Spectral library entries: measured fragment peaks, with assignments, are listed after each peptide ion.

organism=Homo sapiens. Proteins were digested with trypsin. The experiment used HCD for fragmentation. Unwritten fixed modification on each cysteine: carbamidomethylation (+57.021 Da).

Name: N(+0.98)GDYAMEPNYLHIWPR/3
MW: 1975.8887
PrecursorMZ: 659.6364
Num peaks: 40
104.053 15 immonium M
110.072 11 immonium H
120.081 55
129.103 24
130.087 12
136.076 80 immonium Y
147.113 21
169.134 17
173.056 23 b2+
175.119 23 y1+
201.123 12
212.103 18 PN internal
217.137 21
231.098 13
235.108 12 YA internal
244.166 17
251.103 19
259.093 16
272.172 25 y2+
288.083 63 b3+
375.167 14 PNY internal
385.256 12
423.152 12
428.251 19
458.251 32 y3+
461.167 20
571.335 21 y4+
581.377 82
598.322 100 y9++
653.839 23 y10-H2O++
694.460 23
708.394 40 y5+
713.420 14
763.883 14 y12++
821.478 21 y6+
860.490 13
898.552 27
1061.618 18
1075.581 19
1195.638 39 y9+
Estimated probability: 99%

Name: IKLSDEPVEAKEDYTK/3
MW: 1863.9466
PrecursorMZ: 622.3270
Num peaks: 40
101.072 4
120.082 4
129.103 100 y1-H2O+
130.087 5 y1-NH3+
136.076 7 immonium Y
137.117 5
143.119 7
147.113 7 y1+
169.134 4 b3-H2O++
242.187 11 b2+
248.162 4 y2+
270.183 7
355.271 5 b3+
411.227 5 y3+
427.717 4 y7++
579.296 4
584.630 13 y15+++
590.300 14 y10++
624.086 4
645.817 5 y11-H2O++
654.824 5 y11++
655.300 8 y5+
686.378 4 b6+
694.836 6
698.349 4
700.318 4
712.333 5 y12++
755.851 15 y13++
780.378 5
783.400 7 y6+
784.370 22
803.396 5 y14-H2O++
812.394 29 y14++
812.895 35 y14++ iso1
826.412 9
854.430 8 y7+
876.445 4 y15++
876.940 5 y15++ iso1
983.474 10 y8+
1179.595 15 y10+
Estimated probability: 99%

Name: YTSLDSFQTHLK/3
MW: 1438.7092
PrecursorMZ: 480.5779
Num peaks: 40
110.073 4 immonium H
119.050 14
120.081 32 immonium F
122.082 8
129.103 7 y1-H2O+
130.087 8 y1-NH3+
136.076 100 immonium Y
145.098 4
147.114 11 y1+
173.129 55 SL-CO internal
189.088 4 TS internal
192.102 70
201.124 17 SL internal
202.087 7
207.114 7
229.119 4 LD internal
237.124 37 a2+
247.108 3 b2-H2O+
251.151 10 HL internal
260.199 10 y2+
263.122 4
265.118 10 b2+
284.161 4
316.153 4 SLD internal
352.199 4 THL internal
397.258 10 y3+
430.737 4 y7++
435.962 10
488.249 9 y8++
498.304 24 y4+
544.796 4 y9++
608.356 3 y5-H2O+
609.342 9 y5-NH3+
626.358 15 y5+
773.427 13 y6+
829.392 7
860.469 22 y7+
957.488 7 y8-H2O+
975.497 31 y8+
1088.575 3 y9+
Estimated probability: 99%

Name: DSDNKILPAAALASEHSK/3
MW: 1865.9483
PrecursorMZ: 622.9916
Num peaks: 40
129.102 5 y1-H2O+
141.102 7 PA-CO internal
157.133 10 AL-CO internal
169.097 15 PA internal
175.071 5 a2+
185.128 7 AL internal
234.144 7 y2+
240.134 19 PAA internal
311.171 9 PAAA internal
371.203 16 y3+
386.203 11 y7++
421.722 6 y8++
425.177 5 ASEH internal
442.228 18 b8++
477.747 20 b9++
499.268 4
500.245 7 y4+
512.209 5
513.265 27 b10++
541.284 20 y11++
548.784 11 b11++
560.229 7 b5+
587.277 48 y5+
640.303 10 y6-H2O+
655.302 5 b6-H2O+
658.313 100 y6+
673.313 26 b6+
769.372 4 b7-NH3+
770.367 6
771.397 52 y7+
786.397 56 b7+
842.434 36 y8+
912.439 5
913.471 23 y9+
954.486 24 b9+
984.507 13 y10+
1025.523 18 b10+
1046.559 5
1081.561 15 y11+
1096.560 32 b11+
Estimated probability: 99%